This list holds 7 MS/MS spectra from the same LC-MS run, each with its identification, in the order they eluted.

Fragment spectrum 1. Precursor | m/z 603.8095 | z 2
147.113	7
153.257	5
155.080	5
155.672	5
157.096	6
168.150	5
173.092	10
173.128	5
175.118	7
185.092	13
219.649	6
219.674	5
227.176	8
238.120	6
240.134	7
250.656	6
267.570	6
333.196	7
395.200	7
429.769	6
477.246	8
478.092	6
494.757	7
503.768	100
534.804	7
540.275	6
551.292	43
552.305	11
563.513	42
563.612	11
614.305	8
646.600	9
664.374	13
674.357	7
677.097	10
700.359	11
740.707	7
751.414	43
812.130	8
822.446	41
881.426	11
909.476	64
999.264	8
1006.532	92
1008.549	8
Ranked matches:
1. AQ[Deamidated]PSASLGVGYR [probable]
Source protein: RNA-binding protein 14 (RBM14, Q96PK6)
Order not fixed by the main ion series: A1-Q2, G8-V9, G10-Y11
Peak annotations: y1 at 175.12, y3 at 395.20, y5 at 551.29, y6 at 664.37, y7 at 751.41, y8 at 822.45, y9 at 909.48, y10 at 1006.53, y10^2+ at 503.77, y4-NH3 at 477.25, y10-H2O^2+ at 494.76, a2 at 173.09, internal GV at 157.10, internal PS at 185.09

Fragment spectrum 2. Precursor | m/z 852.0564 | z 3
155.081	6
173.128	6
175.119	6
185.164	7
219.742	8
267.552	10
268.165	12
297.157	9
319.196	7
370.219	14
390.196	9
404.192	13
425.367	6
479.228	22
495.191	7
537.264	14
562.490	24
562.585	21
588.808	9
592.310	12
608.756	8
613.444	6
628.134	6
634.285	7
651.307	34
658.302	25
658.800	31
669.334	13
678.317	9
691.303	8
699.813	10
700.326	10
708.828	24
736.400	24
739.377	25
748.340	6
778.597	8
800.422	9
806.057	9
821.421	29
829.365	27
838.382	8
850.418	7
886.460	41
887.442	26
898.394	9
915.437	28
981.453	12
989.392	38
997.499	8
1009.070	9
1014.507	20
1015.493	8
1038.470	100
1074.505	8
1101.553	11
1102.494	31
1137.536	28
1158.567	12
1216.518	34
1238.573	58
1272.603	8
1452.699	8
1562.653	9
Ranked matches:
1. NRVPDSC[Carbamidomethyl]C[Carbamidomethyl]INVTVGC[Carbamidomethyl]GINFNEK picked at isotope +1 [probable]
Source protein: CD63 antigen (CD63, P08962)
Order not fixed by the main ion series: N1-V3, P4-S6, G16-I17, N20-K22
Peak annotations: y3 at 390.20, y4 at 537.26, y5 at 651.31, y7 at 821.42, y8 at 981.45, y9 at 1038.47, y10 at 1137.54, y11 at 1238.57, b3 at 370.22, b6 at 669.33, b7 at 829.37, b8 at 989.39, b8^2+ at 495.19, b9 at 1102.49, b10 at 1216.52, b10^2+ at 608.76, b11^2+ at 658.30, b12^2+ at 708.83, y5-NH3 at 634.29, b12-H2O^2+ at 699.81, b11^2+ M+1 at 658.80

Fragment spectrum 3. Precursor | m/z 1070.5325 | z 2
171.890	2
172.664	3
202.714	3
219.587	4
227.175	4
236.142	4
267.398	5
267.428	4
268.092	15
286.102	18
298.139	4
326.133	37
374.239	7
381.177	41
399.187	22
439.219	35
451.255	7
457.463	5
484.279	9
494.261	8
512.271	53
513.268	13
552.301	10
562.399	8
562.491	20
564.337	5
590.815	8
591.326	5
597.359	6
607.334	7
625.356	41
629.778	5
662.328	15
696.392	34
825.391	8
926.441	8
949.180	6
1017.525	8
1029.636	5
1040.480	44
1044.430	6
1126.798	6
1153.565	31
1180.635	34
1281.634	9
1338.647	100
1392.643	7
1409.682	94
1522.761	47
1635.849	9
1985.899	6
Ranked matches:
1. [Acetyl]-M[Oxidation]DSLLIAGQINTYC[Carbamidomethyl]QNIK [probable]
Source protein: Eukaryotic translation initiation factor 3 subunit H (EIF3H, O15372)
Order not fixed by the main ion series: M1-L4, C14-Q15, N16-K18
Peak annotations: y3 at 374.24, y5 at 662.33, y6 at 825.39, y7 at 926.44, y8 at 1040.48, y9 at 1153.57, y10 at 1281.63, y11 at 1338.65, y12 at 1409.68, y13 at 1522.76, y14 at 1635.85, y12-NH3 at 1392.64, internal LL at 227.18

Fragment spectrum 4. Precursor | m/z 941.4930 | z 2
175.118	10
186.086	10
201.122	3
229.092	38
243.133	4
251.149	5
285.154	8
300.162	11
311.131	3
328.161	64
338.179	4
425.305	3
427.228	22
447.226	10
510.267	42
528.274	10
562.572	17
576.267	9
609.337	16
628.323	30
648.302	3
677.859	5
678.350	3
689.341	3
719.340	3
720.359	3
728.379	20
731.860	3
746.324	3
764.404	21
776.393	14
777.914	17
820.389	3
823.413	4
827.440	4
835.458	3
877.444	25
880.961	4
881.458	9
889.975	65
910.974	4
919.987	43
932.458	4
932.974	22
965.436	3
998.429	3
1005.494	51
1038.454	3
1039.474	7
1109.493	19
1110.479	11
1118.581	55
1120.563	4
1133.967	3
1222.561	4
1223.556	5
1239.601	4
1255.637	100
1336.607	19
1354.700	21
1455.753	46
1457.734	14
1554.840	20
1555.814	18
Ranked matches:
1. [Carbamyl]-GQVVTVHLQTSLENGTR [secure]
Source protein: Peptidyl-prolyl cis-trans isomerase FKBP8 (FKBP8, Q14318)
Order not fixed by the main ion series: G1-Q2, S11-L12, N14-T16
Peak annotations: y1 at 175.12, y4 at 447.23, y5 at 576.27, y7 at 776.39, y8 at 877.44, y9 at 1005.49, y10 at 1118.58, y11 at 1255.64, y11^2+ at 628.32, y12 at 1354.70, y12^2+ at 677.86, y13 at 1455.75, y13^2+ at 728.38, y14 at 1554.84, y14^2+ at 777.91, y15^2+ at 827.44, b2 at 229.09, b3 at 328.16, b4 at 427.23, b5 at 528.27, b7 at 764.40, b3-NH3 at 311.13, b5-H2O at 510.27, b6-H2O at 609.34, a3 at 300.16, parent-NH3^2+ at 932.97, internal VT at 201.12, internal LE at 243.13, internal HL at 251.15, internal TVH at 338.18

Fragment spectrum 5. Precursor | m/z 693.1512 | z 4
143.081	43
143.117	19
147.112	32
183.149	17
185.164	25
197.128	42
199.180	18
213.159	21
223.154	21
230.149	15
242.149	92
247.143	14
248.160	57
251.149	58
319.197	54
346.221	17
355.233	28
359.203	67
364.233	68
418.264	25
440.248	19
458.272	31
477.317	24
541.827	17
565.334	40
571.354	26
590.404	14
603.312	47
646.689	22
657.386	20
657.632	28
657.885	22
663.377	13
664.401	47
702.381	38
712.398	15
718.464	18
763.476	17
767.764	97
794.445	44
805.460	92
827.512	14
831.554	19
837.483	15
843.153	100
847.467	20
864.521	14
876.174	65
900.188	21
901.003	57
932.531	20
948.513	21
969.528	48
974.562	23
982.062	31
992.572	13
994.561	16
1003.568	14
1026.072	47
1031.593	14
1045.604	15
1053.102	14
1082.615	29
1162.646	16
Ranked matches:
1. AAVLLHLLHNVVRPQDQTVVFVATK picked at isotope +1 [probable]
Source protein: ATP-dependent RNA helicase DDX54 (DDX54, Q8TDD1)
Order not fixed by the main ion series: V12-D16
Peak annotations: y1 at 147.11, y2 at 248.16, y3 at 319.20, y4 at 418.26, y5 at 565.33, y6 at 664.40, y7 at 763.48, y8 at 864.52, y9 at 992.57, y14^2+ at 794.45, y16^2+ at 901.00, y17^2+ at 969.53, y17^3+ at 646.69, y18^2+ at 1026.07, y19^2+ at 1082.62, y20^3+ at 767.76, y21^3+ at 805.46, y22^3+ at 843.15, y23^3+ at 876.17, y23^4+ at 657.39, b2 at 143.08, b3 at 242.15, b4 at 355.23, b7 at 718.46, b10^2+ at 541.83, b18^2+ at 1003.57, b19^2+ at 1053.10, y2-H2O at 230.15, y9-H2O at 974.56, b18-H2O^2+ at 994.56, internal VL-CO at 185.16, internal VL at 213.16, internal LH-CO at 223.15, internal VF at 247.14, internal LH at 251.15, internal LLH at 364.23, internal LLHL at 477.32, y23^4+ M+1 at 657.63, y23^4+ M+2 at 657.89

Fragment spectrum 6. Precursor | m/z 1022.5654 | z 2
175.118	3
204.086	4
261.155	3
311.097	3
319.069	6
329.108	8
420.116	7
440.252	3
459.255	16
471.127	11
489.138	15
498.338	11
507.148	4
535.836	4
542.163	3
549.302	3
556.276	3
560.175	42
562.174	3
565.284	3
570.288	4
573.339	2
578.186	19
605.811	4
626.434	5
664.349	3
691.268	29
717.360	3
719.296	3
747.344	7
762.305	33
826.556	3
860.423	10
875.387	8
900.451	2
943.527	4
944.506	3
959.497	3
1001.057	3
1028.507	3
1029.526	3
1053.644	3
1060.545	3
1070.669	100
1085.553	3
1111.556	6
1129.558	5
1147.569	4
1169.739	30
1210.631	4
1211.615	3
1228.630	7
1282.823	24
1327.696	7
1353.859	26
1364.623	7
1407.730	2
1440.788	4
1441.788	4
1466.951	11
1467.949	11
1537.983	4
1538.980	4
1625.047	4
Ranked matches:
1. [Carbamyl]-DC[Carbamidomethyl]TSALALVPFSIKPLLR [secure]
Source protein: Mitochondrial import receptor subunit TOM34 (TOMM34, Q15785)
Order not fixed by the main ion series: D1-C2, P10-F11, S12-I13, P15-L17
Peak annotations: y1 at 175.12, y4 at 498.34, y5 at 626.43, y7 at 826.56, y9 at 1070.67, y9^2+ at 535.84, y10 at 1169.74, y11 at 1282.82, y12 at 1353.86, y13 at 1466.95, y14 at 1537.98, b2 at 319.07, b3 at 420.12, b4 at 507.15, b5 at 578.19, b6 at 691.27, b7 at 762.31, b8 at 875.39, y9-NH3 at 1053.64, b4-H2O at 489.14, b5-H2O at 560.18, internal PFSIK at 573.34, y13 M+1 at 1467.95, y14 M+1 at 1538.98

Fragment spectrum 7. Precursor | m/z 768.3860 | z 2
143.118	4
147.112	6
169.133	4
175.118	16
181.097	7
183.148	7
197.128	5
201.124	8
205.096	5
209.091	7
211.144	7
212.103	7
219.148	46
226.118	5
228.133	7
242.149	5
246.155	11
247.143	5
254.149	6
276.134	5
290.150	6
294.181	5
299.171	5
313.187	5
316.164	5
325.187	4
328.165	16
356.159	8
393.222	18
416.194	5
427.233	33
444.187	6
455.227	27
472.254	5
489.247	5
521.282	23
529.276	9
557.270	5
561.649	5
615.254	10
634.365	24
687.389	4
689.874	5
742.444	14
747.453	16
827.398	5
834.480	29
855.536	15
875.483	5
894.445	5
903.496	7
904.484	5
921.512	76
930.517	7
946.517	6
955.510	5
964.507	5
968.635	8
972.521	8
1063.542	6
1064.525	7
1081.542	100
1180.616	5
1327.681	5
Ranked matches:
1. [Gln->pyro-Glu]-QPFVC[Carbamidomethyl]SSLLQFAR [secure]
Source protein: ATP-dependent RNA helicase SUPV3L1, mitochondrial (SUPV3L1, Q8IYB8)
Order not fixed by the main ion series: Q1-P2
Peak annotations: y1 at 175.12, y2 at 246.16, y3 at 393.22, y4 at 521.28, y5 at 634.37, y6 at 747.45, y7 at 834.48, y8 at 921.51, y9 at 1081.54, y10 at 1180.62, y11 at 1327.68, b2 at 209.09, b3 at 356.16, b4 at 455.23, b5 at 615.25, y8-H2O at 903.50, y8-NH3 at 904.48, y9-H2O at 1063.54, y9-NH3 at 1064.53, a2 at 181.10, a3 at 328.17, a4 at 427.23, internal SL at 201.12, internal FV-CO at 219.15, internal LQ at 242.15, internal FV at 247.14, internal QF at 276.13

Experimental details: The sample was obtained from Homo sapiens. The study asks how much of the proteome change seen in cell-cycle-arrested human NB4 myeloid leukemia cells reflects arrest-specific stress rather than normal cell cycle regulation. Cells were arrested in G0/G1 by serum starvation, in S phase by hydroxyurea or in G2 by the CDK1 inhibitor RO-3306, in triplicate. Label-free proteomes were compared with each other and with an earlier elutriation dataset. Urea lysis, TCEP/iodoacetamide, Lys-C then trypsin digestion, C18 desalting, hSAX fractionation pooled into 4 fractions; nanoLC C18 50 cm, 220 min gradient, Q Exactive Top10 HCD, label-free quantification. Experimental condition: strain: NB4; material: cells; medium: RPMI-1640; method: label-free nanoLC-MS/MS, Q Exactive, Top10 HCD. The protease used was trypsin. Acquired with HCD fragmentation.